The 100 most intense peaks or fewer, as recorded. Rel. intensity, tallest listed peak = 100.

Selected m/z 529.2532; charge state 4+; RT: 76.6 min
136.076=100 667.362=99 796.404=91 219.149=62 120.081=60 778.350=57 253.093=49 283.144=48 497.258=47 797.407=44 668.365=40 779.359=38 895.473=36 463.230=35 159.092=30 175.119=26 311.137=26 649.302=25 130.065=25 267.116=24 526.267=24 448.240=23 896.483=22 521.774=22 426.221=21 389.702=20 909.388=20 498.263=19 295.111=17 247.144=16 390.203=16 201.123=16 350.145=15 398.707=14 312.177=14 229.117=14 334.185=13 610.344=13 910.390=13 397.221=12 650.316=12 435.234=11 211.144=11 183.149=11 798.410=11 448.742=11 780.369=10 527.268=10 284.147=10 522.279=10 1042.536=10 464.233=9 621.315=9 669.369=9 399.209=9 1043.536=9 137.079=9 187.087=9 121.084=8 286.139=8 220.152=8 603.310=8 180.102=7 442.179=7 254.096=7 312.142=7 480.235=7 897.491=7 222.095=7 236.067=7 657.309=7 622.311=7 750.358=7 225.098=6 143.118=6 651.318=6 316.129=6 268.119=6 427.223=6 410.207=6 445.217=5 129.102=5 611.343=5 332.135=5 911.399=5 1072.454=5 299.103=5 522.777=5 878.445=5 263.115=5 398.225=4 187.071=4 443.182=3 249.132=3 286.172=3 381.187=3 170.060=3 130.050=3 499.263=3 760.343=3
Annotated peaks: 175.119 -> y(1) +R | 312.177 -> y(2) +H | 426.221 -> y(3) +N | 497.258 -> y(4) +A | 249.132 -> y(4)^2 | 610.344 -> y(5) +L | 667.362 -> y(6) +G | 334.185 -> y(6)^2 | 796.404 -> y(7) +E | 398.707 -> y(7)^2 | 895.473 -> y(8) +V | 448.240 -> y(8)^2 | 1042.536 -> y(9) +F | 521.774 -> y(9)^2 | 603.310 -> y(10)^2 +Y | 253.093 -> b(2) +DH | 350.145 -> b(3) +P | 463.230 -> b(4) +L | 649.302 -> b(5) +W | 778.350 -> b(6) +E | 909.388 -> b(7) +M | 1072.454 -> b(8) +Y | 480.235 -> y(4)-NH3 | 389.702 -> y(7)-H2O^2 | 878.445 -> y(8)-NH3 | 332.135 -> b(3)-H2O | 445.217 -> b(4)-H2O | 760.343 -> b(6)-H2O | 225.098 -> a(2) | 435.234 -> a(4) | 621.315 -> a(5) | 750.358 -> a(6) | 183.149 -> internal PL-CO | 187.071 -> internal EG | 201.123 -> internal VE-CO | 211.144 -> internal PL | 219.149 -> internal FV-CO | 229.117 -> internal VE | 247.144 -> internal FV | 267.116 -> internal MY-CO | 283.144 -> internal YF-CO | 286.139 -> internal VEG | 295.111 -> internal MY | 311.137 -> internal YF | 316.129 -> internal WE | 397.221 -> internal PLW | 410.207 -> internal YFV | 442.179 -> internal MYF | 526.267 -> internal PLWE | 657.309 -> internal PLWEM | 120.081 -> imm F | 136.076 -> imm Y | 159.092 -> imm W | 121.084 -> imm F+i | 137.079 -> imm Y+i | 220.152 -> internal FV-CO+i | 254.096 -> b(2)+i | 268.119 -> internal MY-CO+i | 284.147 -> internal YF-CO+i | 312.142 -> internal YF+i | 390.203 -> y(7)-H2O^2+i | 398.225 -> internal PLW+i | 399.209 -> y(7)^2+i | 427.223 -> y(3)+i | 443.182 -> internal MYF+i | 448.742 -> y(8)^2+i | 464.233 -> b(4)+i | 498.263 -> y(4)+i | 499.263 -> y(4)+2i | 522.279 -> y(9)^2+i | 522.777 -> y(9)^2+2i | 527.268 -> internal PLWE+i | 611.343 -> y(5)+i | 622.311 -> a(5)+i | 650.316 -> b(5)+i | 651.318 -> b(5)+2i | 668.365 -> y(6)+i | 669.369 -> y(6)+2i | 779.359 -> b(6)+i | 780.369 -> b(6)+2i | 797.407 -> y(7)+i | 798.410 -> y(7)+2i | 896.483 -> y(8)+i | 897.491 -> y(8)+2i | 910.390 -> b(7)+i | 911.399 -> b(7)+2i | 1043.536 -> y(9)+i
Proposed sequence: DHPLWEMYFVEGLANHR
Assignment confidence: secure
Mods: none
Formula: C97H136N26O26S
Monoisotopic mass: 2112.9840 Da
Error: -0.1 ppm
Intensity explained: 95%
Source protein: Putative diacyglycerol O-acyltransferase Rv0221 (Rv0221, P9WKB7)
Protein's organism: Mycobacterium tuberculosis
Order taken from the database: D1-H2

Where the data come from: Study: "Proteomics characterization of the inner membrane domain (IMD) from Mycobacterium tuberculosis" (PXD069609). Organism: Mycobacterium tuberculosis TBR27. Recorded for this sample: material: inner membrane domain fraction; medium: Middlebrook 7H9 with OADC. Cleaved with trypsin. Instrument: Q Exactive.